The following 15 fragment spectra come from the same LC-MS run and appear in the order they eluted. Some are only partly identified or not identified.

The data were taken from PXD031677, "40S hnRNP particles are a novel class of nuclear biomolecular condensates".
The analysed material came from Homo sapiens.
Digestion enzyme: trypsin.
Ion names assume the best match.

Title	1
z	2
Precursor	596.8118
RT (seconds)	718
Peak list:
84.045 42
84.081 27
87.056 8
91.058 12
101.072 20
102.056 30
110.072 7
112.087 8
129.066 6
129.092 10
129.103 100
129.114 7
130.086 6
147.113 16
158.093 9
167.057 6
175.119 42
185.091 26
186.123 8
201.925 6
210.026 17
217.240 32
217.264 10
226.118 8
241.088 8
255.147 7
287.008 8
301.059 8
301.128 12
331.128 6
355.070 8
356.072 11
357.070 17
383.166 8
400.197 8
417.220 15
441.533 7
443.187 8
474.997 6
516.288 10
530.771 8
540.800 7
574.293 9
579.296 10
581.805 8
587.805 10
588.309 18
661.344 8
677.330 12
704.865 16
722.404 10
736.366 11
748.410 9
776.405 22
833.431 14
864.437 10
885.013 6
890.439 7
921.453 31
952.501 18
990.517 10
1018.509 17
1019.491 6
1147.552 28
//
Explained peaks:
imm(Q-NH3) 84.045
imm(Q) 101.072
imm(R-NH3) 112.087
imm(R) 129.114
y_1-NH3+ 158.093
y_1+ 175.119
b_2-NH3+ 255.147
y_4-NH3+ 400.197
y_4+ 417.220
y_5+ 516.288
precursor-H2O++ 587.805
precursor-NH3++ 588.309
b_6+ 677.330
y_7+ 736.366
a_7+ 748.410
b_7+ 776.405
b_8+ 833.431
y_8+ 864.437
b_9+ 890.439
y_9+ 921.453
a_10+ 990.517
b_10+ 1018.509
Candidate peptides:
- SR[+28.0313]GQGYVGGQR (90%)
PTMs: dimethylation on R2 | Calculated monoisotopic mass: 1191.6109 Da | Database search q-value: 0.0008

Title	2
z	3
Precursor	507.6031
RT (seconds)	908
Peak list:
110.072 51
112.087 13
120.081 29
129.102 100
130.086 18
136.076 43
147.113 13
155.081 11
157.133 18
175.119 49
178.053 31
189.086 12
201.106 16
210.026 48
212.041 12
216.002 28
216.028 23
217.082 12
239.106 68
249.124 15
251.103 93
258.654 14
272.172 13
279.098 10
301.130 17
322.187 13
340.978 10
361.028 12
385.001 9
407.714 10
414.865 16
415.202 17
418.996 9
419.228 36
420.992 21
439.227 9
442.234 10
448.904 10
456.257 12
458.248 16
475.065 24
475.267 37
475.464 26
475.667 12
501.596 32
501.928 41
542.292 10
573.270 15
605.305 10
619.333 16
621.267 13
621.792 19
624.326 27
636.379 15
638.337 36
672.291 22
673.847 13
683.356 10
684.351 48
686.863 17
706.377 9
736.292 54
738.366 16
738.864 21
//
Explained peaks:
imm(R-NH3) 112.087
y_1+ 175.119
a_2+ 201.106
b_8++ 419.228
y_4-NH3+ 439.227
y_4+ 456.257
precursor-H2O+++ 501.596
precursor-NH3+++ 501.928
b_6+ 624.326
y_12-NH3++ 638.337
b_13++ 673.847
y_6+ 684.351
y_13-NH3++ 686.863
Candidate peptides:
- MPPGR[+28.0313]GGRPMPPSR (15%)
- MPPGRGGR[+28.0313]PMPPSR (15%)
The peaks do not settle the modification site.

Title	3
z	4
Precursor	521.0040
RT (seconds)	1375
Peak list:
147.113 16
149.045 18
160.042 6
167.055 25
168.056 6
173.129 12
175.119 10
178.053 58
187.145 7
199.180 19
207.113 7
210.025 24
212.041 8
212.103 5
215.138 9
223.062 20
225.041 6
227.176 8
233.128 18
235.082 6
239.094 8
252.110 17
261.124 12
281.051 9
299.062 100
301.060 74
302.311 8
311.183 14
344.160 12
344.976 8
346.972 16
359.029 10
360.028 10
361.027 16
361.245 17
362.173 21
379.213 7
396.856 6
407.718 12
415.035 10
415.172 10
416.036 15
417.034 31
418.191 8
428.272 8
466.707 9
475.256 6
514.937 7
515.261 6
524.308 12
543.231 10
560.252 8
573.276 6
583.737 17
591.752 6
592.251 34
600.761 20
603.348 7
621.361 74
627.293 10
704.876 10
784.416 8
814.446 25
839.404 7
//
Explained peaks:
y_1+ 147.113
b_2-NH3+ 235.082
b_2+ 252.110
y_5++ 311.183
internal PYT-H2O 344.160
y_3+ 361.245
internal PYT 362.173
b_3+ 415.172
b_7++ 466.707
internal PYTL 475.256
y_4+ 524.308
b_4+ 543.231
b_10-H2O++ 591.752
b_10-NH3++ 592.251
b_10++ 600.761
y_5-H2O+ 603.348
y_5+ 621.361
y_6+ 784.416
Candidate peptides:
- NHYQM[+15.9949]KNPNGPYPYTLK (99%)
PTMs: oxidation on M5 | Calculated monoisotopic mass: 2079.9836 Da | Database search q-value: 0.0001

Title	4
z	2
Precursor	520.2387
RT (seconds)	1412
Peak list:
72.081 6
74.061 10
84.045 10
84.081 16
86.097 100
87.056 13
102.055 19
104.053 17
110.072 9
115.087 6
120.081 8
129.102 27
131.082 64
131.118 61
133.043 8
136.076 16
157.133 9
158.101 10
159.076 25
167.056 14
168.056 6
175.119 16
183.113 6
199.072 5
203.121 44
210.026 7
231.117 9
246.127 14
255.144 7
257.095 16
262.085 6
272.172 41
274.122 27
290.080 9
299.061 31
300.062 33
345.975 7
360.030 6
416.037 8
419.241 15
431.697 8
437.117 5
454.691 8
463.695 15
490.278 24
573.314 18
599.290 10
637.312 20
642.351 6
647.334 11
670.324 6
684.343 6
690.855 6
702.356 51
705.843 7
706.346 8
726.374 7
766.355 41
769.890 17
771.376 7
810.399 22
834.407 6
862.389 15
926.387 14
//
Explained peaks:
imm(E-H2O) 84.045
imm(L/I) 86.097
imm(E) 102.055
imm(M) 104.053
imm(F) 120.081
imm(C(cam)) 133.043
y_1+ 175.119
a_2+ 246.127
y_2-NH3+ 255.144
y_2+ 272.172
b_2+ 274.122
y_3+ 419.241
y_7-CH4SO++ 431.697
internal C[+57.0215]EM[+15.9949] 437.117
y_7-H2O++ 454.691
y_7++ 463.695
y_4+ 490.278
y_5-CH4SO+ 573.314
y_5+ 637.312
y_6-CH4SO+ 702.356
y_6+ 766.355
y_7-CH4SO+ 862.389
y_7+ 926.387
Candidate peptides:
- LC[+57.0215]EM[+15.9949]AFPR (99%)
PTMs: carbamidomethylation on C2 and oxidation on M4 | Calculated monoisotopic mass: 1038.4627 Da | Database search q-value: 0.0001

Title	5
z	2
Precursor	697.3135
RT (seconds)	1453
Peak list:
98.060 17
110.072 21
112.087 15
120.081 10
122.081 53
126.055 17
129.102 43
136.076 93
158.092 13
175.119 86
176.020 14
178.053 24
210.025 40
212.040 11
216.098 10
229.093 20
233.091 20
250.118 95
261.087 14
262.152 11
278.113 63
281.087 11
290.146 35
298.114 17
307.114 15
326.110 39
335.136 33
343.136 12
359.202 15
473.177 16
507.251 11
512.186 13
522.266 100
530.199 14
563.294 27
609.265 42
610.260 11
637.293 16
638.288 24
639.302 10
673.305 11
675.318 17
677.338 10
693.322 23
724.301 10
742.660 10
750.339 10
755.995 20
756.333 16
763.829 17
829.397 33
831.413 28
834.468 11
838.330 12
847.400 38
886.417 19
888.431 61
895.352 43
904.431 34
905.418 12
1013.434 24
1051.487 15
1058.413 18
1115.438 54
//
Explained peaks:
imm(R-NH3) 112.087
imm(F) 120.081
y_1-NH3+ 158.092
y_1+ 175.119
b_4+ 229.093
b_5-NH3+ 326.110
b_5+ 343.136
b_6-NH3+ 473.177
b_7-NH3+ 530.199
y_6-H2O+ 675.318
y_6+ 693.322
y_7+ 750.339
y_8-H2O+ 829.397
y_8+ 847.400
y_9-H2O+ 886.417
y_9+ 904.431
y_10+ 1051.487
Candidate peptides:
- GGGGNFGPGP[+15.9949]GSNFR (55%)
- GGGGNFGP[+15.9949]GPGSNFR (10%)
The peaks do not settle the modification site.

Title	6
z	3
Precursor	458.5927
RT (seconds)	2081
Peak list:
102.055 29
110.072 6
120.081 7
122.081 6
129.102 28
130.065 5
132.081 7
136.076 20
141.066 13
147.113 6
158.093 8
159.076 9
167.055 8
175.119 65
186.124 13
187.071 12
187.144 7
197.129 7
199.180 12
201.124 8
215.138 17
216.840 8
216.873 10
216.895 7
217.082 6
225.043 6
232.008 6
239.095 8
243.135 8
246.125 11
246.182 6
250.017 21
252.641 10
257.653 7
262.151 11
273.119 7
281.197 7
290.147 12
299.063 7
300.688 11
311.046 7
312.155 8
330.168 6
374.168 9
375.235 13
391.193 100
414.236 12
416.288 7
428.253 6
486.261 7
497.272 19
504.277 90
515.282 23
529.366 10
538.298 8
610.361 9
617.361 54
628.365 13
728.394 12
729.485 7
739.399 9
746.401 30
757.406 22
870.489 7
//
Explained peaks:
imm(E) 102.055
y_1-NH3+ 158.093
y_1+ 175.119
b_2+ 186.124
internal TI-CO 187.144
internal TI-H2O 197.129
internal TI 215.138
internal DT 217.082
internal IE 243.135
y_4++ 252.641
y_2-NH3+ 273.119
b_3-H2O+ 281.197
y_2+ 290.147
internal IDT-H2O 312.155
internal IDT 330.168
y_3-NH3+ 374.168
y_3+ 391.193
b_4+ 414.236
y_4-H2O+ 486.261
b_5-H2O+ 497.272
y_4+ 504.277
b_5+ 515.282
b_6-H2O+ 610.361
y_5+ 617.361
b_6+ 628.365
y_6-H2O+ 728.394
b_7-H2O+ 739.399
y_6+ 746.401
b_7+ 757.406
b_8+ 870.489
Candidate peptides:
- GKIDTIEIITDR (99%)
PTMs: none | Calculated monoisotopic mass: 1372.7562 Da | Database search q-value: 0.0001

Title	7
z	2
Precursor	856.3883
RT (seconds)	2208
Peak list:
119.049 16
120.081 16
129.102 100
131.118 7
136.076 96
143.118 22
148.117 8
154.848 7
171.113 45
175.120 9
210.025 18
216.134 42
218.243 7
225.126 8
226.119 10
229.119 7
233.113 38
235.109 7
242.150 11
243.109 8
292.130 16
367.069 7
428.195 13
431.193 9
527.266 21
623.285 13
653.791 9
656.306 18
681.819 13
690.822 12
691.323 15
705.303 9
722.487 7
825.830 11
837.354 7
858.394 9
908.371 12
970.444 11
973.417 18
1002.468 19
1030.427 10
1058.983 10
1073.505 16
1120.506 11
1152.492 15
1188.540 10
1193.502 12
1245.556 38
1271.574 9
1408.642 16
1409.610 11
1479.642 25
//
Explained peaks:
imm(Y) 136.076
b_2+ 216.134
internal PGA 226.119
y_2+ 233.113
internal GYA 292.130
internal PGAAM 428.195
internal AMVE 431.193
internal PGAAMV 527.266
b_13++ 623.285
b_10+ 1002.468
b_11+ 1073.505
b_12+ 1188.540
b_13+ 1245.556
b_14+ 1408.642
b_15+ 1479.642
Candidate peptides:
- SKPGAAMVEMADGYAVD (80%)

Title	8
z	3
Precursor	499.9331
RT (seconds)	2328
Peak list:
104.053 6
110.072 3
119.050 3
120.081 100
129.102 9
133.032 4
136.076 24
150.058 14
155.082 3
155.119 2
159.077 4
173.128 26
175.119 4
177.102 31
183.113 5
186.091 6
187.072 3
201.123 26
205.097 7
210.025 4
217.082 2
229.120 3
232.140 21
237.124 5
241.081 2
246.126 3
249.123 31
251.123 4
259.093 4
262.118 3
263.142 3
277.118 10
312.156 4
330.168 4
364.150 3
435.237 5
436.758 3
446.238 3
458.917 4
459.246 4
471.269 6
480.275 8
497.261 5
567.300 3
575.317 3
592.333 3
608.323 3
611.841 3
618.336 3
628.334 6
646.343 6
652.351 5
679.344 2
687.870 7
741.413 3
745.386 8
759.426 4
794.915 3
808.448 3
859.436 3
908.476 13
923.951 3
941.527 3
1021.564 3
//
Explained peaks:
imm(M) 104.053
imm(H) 110.072
imm(F) 120.081
y_1+ 150.058
a_2+ 249.123
y_2+ 263.142
b_2+ 277.118
internal ESI-H2O 312.156
internal ESI 330.168
b_3+ 364.150
b_11++ 618.336
internal PRPHAS 646.343
y_8+ 908.476
y_9+ 1021.564
Candidate peptides:
- FESILPRPHASIM (65%)

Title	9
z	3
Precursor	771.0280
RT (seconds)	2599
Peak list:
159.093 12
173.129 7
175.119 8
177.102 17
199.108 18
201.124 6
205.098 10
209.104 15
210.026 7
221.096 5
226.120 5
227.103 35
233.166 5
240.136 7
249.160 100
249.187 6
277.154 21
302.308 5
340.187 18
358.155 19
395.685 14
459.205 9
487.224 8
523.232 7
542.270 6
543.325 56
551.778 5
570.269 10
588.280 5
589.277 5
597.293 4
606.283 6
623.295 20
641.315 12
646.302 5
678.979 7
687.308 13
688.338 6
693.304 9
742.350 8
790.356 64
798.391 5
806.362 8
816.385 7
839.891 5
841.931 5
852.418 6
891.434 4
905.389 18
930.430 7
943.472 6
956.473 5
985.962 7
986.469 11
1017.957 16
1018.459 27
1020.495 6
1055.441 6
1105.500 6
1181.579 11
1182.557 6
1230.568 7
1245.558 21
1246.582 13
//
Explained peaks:
y_2+ 221.096
a_2+ 249.160
b_2+ 277.154
internal LPE 340.187
y_3+ 358.155
y_7++ 395.685
y_4+ 459.205
internal PELM[+15.9949] 487.224
internal PSFTH 570.269
y_18+++ 678.979
y_6+ 693.304
y_7+ 790.356
b_7-H2O+ 816.385
y_8+ 905.389
y_18-CH4SO++ 985.962
y_18-CH4SO++ isotope 986.469
y_18++ 1017.957
y_9+ 1018.459
y_10+ 1105.500
Candidate peptides:
- YLPELM[+15.9949]AEKDSLDPSFTHAM (90%)
PTMs: oxidation on M6 | Calculated monoisotopic mass: 2310.0548 Da | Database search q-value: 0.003

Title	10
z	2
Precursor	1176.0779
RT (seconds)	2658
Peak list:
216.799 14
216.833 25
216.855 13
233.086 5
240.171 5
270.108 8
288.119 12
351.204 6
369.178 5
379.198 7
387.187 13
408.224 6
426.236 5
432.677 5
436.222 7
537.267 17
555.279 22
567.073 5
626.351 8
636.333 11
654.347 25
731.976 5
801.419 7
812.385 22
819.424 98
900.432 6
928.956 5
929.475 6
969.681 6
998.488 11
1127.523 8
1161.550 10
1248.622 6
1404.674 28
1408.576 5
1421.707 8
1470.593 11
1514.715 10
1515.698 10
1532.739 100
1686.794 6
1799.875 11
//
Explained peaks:
internal GTE-H2O 270.108
internal GTE 288.119
internal GTEV 387.187
y_8-H2O+ 801.419
b_8+ 812.385
y_8+ 819.424
b_18++ 900.432
b_19++ 928.956
y_9-H2O+ 929.475
b_10+ 998.488
b_11+ 1161.550
b_14+ 1404.674
b_15-H2O+ 1514.715
b_15-NH3+ 1515.698
b_15+ 1532.739
b_17+ 1686.794
b_18+ 1799.875
Candidate peptides:
- KYGGPPPDSVYSGVQPGIGTEVF (90%)
PTMs: none | Calculated monoisotopic mass: 2350.1481 Da | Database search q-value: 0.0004

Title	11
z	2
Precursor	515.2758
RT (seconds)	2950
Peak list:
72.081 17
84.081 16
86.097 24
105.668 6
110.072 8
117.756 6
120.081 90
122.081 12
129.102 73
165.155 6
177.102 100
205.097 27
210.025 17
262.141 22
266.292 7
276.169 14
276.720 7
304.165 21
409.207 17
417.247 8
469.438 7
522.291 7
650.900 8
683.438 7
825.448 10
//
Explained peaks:
imm(V) 72.081
imm(K-NH3) 84.081
imm(L/I) 86.097
imm(F) 120.081
a_2+ 177.102
b_2+ 205.097
y_2+ 262.141
internal FK 276.169
internal GFV 304.165
y_3+ 409.207
internal GFVL 417.247
y_4+ 522.291
y_7+ 825.448
Candidate peptides:
- GFGFVLFKD (98%)
PTMs: none | Calculated monoisotopic mass: 1028.5331 Da | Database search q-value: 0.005

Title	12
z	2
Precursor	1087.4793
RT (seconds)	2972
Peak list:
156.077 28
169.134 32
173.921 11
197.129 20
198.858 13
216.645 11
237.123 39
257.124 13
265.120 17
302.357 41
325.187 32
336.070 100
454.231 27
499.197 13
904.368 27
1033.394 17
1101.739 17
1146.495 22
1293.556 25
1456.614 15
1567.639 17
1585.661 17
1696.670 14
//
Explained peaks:
y_1+ 156.077
internal PV-CO 169.134
internal PV 197.129
a_2+ 237.123
y_2+ 257.124
b_2+ 265.120
internal PVQ 325.187
internal PVQE 454.231
y_4-NH3+ 499.197
y_7+ 904.368
y_8+ 1033.394
y_9+ 1146.495
y_10+ 1293.556
y_11+ 1456.614
y_12-H2O+ 1567.639
y_12+ 1585.661
y_13-NH3+ 1696.670
Candidate peptides:
- TYPVQEYFLEDC[+57.0215]IQMTH (99%)
PTMs: carbamidomethylation on C12 | Calculated monoisotopic mass: 2172.9496 Da | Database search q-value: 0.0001

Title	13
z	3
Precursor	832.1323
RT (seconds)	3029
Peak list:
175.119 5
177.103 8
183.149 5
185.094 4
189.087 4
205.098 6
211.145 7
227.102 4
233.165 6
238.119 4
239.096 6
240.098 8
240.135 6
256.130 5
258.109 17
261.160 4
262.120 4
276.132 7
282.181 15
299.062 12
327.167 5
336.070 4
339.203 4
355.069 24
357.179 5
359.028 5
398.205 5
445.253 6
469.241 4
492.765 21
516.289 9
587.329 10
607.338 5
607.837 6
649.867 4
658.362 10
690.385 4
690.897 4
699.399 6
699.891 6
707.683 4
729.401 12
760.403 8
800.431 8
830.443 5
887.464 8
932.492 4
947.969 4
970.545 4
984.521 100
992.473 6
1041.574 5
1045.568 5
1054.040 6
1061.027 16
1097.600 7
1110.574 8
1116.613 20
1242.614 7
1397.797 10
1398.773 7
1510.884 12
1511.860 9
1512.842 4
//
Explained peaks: no ion series assigned
Candidate peptides: unidentified

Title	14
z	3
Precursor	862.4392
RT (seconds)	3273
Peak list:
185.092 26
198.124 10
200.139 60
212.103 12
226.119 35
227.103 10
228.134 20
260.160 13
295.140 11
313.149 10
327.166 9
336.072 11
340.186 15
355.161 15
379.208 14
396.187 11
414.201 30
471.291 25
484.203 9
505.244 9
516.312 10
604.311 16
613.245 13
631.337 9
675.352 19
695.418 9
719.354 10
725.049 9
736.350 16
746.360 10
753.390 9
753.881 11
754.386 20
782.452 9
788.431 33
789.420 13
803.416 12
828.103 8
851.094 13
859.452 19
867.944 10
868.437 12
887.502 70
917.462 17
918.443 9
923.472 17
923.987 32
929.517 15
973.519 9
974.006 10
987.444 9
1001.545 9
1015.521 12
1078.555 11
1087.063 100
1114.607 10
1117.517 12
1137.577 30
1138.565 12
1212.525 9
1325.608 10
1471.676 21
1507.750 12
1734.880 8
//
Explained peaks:
a_2+ 200.139
b_2+ 228.134
y_2+ 260.160
y_4+ 516.312
y_5+ 631.337
y_12++ 736.350
y_6+ 746.360
y_7+ 859.452
b_10+ 1114.607
y_9+ 1117.517
y_12+ 1471.676
Candidate peptides:
- NIPPYFVALVPQEEELDDQKIQ (90%)
PTMs: none | Calculated monoisotopic mass: 2584.3061 Da | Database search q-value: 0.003

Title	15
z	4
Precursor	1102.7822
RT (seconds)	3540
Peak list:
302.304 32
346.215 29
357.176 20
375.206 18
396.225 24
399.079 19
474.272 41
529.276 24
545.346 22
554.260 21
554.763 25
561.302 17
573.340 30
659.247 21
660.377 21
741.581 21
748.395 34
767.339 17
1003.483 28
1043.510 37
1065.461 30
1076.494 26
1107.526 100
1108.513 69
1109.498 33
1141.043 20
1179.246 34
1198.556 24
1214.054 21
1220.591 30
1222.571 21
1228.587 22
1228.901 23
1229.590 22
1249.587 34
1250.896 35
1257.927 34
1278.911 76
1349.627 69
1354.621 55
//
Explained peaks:
b_3+ 346.215
internal IEN 357.176
a_6+ 545.346
y_9++ 554.260
y_9++ isotope 554.763
b_6+ 573.340
b_7+ 660.377
y_6+ 748.395
y_9-CH4SO+ 1043.510
y_18++ 1076.494
y_9+ 1107.526
y_21++ 1214.054
y_10+ 1220.591
y_32+++ 1249.587
y_11+ 1349.627
Candidate peptides:
- VFVGGLSPDTSEEQIKEYFGAFGEIENIELPM[+15.9949]DTKTNER at M+2 (40%)
- VFVGGLSPDTSEEQIKEYFGAFGEIEN[+0.9840]IELPM[+15.9949]DTKTNER at M+1 (20%)
Deamidation and a 13C precursor both add about 1 Da.